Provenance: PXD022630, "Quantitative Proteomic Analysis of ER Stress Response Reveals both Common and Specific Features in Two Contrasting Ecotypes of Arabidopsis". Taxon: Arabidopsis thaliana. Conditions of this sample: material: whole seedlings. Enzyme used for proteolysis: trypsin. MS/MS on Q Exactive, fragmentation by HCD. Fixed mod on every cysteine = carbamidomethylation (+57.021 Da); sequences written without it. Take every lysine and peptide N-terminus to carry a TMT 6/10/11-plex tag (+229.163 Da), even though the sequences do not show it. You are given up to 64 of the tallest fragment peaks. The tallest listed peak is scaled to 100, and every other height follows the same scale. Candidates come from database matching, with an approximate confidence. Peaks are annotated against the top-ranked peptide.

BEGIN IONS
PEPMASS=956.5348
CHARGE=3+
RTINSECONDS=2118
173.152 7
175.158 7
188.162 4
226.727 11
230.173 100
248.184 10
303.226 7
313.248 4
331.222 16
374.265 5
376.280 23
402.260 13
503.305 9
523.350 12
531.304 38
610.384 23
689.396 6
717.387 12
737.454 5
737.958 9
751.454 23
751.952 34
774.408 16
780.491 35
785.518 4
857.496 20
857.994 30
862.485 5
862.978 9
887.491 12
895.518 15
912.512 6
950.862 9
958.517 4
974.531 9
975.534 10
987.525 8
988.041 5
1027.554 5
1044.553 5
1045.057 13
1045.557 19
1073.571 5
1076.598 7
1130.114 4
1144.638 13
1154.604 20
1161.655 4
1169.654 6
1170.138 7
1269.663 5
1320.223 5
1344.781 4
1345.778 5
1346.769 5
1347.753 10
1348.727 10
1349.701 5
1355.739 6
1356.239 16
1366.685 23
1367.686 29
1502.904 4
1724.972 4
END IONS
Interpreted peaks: y1 at 376.28 | y2 at 523.35 | y3 at 610.38 | y5 at 780.49 | y6 at 895.52 | y9 at 1154.60 | y11 at 1366.69 | y12^2 at 862.49 | b1 at 331.22 | b2 at 402.26 | b3 at 531.30 | b4 at 717.39 | b5 at 774.41 | b6 at 887.49 | b7 at 974.53 | b8 at 1045.56 | b9 at 1144.64 | b10^2 at 751.45 | b12^2 at 857.50 | b16^2 at 1044.55 | b8-H2O at 1027.55 | a1 at 303.23 | a2 at 374.27 | a3 at 503.31 | a4 at 689.40 | precursor-NH3^3 at 950.86 | tag ion at 230.17 | b10^2 iso1 at 751.95 | b12^2 iso1 at 857.99 | y12^2 iso1 at 862.98 | b7 iso1 at 975.53 | b16^2 iso1 at 1045.06 | y11 iso1 at 1367.69
ID: TAEWGLSAVKPDSGDDGISFK (99%)
Mods: only the fixed ones; Formula: C120[13C]12H206N27[15N]3O40; Theoretical neutral mass: 2866.5321 Da; Mass error: +17.6 ppm; Bonds covered: 16 of 20; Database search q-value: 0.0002; Order not shown by the fragments: P11-D12, S13-D15, G17-I18